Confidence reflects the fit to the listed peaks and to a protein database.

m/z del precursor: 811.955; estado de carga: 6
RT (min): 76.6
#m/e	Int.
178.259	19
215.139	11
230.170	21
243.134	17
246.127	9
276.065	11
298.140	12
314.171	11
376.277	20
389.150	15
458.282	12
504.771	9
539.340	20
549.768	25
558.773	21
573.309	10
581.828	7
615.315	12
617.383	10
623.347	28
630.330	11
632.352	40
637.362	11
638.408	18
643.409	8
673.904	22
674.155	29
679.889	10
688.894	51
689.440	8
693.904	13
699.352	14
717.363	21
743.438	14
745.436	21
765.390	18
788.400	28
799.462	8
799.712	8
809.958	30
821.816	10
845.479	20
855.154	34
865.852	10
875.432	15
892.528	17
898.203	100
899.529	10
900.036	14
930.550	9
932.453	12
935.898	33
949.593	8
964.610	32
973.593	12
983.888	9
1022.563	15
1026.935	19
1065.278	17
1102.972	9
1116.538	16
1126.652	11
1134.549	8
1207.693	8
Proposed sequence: (+229.16)-K(+100.02)DGSASGTTLLEALDC(+57.02)ILPPTRPTDK(+229.16)PLRLPLQDVYK(+229.16) - 90%
Modified residues: a TMT 6/10/11-plex tag on the N-terminus, succinylation on K1, carbamidomethylation on C16, a TMT 6/10/11-plex tag on K26 and a TMT 6/10/11-plex tag on K37; Chemical formula: C208[13C]12H364N51[15N]3O66S; Neutral mass: 4865.686 Da; Order not shown by the fragments: L10-E12, P20-D25, K26-D34
Assignments: 898.203 is y19^3+; 935.898 is y20^3+; 964.610 is y12^2+; 788.400 is b5; 717.363 is b4; 558.773 is b9-H2O^2+; 230.170 is intact tag; 376.277 is y1; 539.340 is y2; 1026.935 is y22^3+; 638.408 is y3; 1065.278 is y23^3+; 243.134 is int. LE; 1116.538 is b9-H2O; 875.432 is b6; 389.150 is int. LDC(+57.02); 699.352 is b4-H2O; 615.315 is b10-H2O^2+; 932.453 is b7; 458.282 is b1; 973.593 is y21^3+; 314.171 is int. LEA; 276.065 is int. DC(+57.02); 630.330 is b3; 1126.652 is y25^3+; 215.139 is int. TL; 573.309 is b2; 865.852 is y18^3+; 1102.972 is y24^3+; 1134.549 is b9; 643.409 is y12^3+

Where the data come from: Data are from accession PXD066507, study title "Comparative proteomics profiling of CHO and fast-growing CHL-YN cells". Sampled organism(s): Cricetulus griseus. The sample: tmt channels: CHO-K1-IgG cells, CHL-YN-IgG cells, lung tissue (triplicates); fraction: 12. Digestion was done with trypsin. The mass spectrometer used was Orbitrap Fusion Lumos, with HCD as the fragmentation method.